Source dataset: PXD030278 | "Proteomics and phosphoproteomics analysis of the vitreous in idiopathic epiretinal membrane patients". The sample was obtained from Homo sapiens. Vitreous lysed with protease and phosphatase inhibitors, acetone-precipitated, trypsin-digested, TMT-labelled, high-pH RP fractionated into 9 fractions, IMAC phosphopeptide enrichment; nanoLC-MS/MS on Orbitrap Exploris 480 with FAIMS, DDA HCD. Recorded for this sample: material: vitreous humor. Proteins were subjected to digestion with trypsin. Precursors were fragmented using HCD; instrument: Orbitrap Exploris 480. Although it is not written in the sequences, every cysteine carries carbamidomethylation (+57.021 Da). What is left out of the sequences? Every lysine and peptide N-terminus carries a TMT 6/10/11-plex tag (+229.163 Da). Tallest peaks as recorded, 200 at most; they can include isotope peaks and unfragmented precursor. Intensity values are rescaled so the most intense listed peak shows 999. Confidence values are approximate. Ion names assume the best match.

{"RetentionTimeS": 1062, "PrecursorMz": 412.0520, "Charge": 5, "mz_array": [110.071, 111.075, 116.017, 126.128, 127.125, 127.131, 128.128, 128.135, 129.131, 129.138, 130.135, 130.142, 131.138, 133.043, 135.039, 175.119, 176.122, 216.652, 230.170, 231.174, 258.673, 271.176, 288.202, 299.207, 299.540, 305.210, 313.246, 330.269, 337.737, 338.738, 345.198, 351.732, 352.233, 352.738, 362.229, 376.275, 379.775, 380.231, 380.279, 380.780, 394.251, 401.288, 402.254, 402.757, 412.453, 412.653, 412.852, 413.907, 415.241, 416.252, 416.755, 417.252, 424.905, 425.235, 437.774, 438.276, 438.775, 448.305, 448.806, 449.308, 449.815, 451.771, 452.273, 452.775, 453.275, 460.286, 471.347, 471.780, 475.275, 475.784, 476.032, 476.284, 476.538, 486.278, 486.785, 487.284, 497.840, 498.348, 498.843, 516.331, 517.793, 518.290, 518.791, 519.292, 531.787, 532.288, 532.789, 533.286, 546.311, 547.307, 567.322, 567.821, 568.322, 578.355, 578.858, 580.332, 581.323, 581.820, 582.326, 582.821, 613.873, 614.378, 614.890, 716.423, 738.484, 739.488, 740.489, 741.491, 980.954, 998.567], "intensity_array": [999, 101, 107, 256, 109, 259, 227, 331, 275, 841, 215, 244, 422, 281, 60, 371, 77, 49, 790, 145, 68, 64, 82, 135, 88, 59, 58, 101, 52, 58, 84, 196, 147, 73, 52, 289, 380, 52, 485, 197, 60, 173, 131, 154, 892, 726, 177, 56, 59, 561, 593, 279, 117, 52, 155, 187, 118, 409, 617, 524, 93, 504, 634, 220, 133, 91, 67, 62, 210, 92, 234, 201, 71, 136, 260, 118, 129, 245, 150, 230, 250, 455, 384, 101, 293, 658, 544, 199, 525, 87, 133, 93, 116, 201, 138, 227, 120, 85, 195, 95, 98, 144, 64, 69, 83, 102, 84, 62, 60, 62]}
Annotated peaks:
  110.07 immonium H
  111.08 immonium H M+1
  126.13 reporter ion
  127.13 reporter ion
  127.13 reporter ion
  128.13 reporter ion
  128.14 reporter ion
  129.13 reporter ion
  129.14 reporter ion
  130.14 reporter ion
  130.14 reporter ion
  131.14 reporter ion
  133.04 immonium C(cam)
  175.12 y1
  176.12 y1 M+1
  230.17 intact tag
  231.17 intact tag M+1
  271.18 y2-NH3
  288.20 y2
  299.21 y5+++
  299.54 y5+++ M+1
  345.20 b1
  351.73 b2++
  352.23 b2++ M+1
  379.78 y4++
  401.29 y3
  416.25 b3++
  416.76 b3++ M+1
  417.25 b3++ M+2
  448.31 y5++
  451.77 b4++
  497.84 y6++
  531.79 b5++
  581.32 b6++
  581.82 b6++ M+1
Shortlist: {"DKEACVHKILR": "very strong"}
Modified residues: only the fixed ones | Mass error: +0.2 ppm | Intensity explained: 42% | Cleavages seen: 10 of 10 | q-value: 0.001 | Source protein: Serotransferrin (TF, P02787) | Species: Homo sapiens | Precursor neutral mass: 2055.224 Da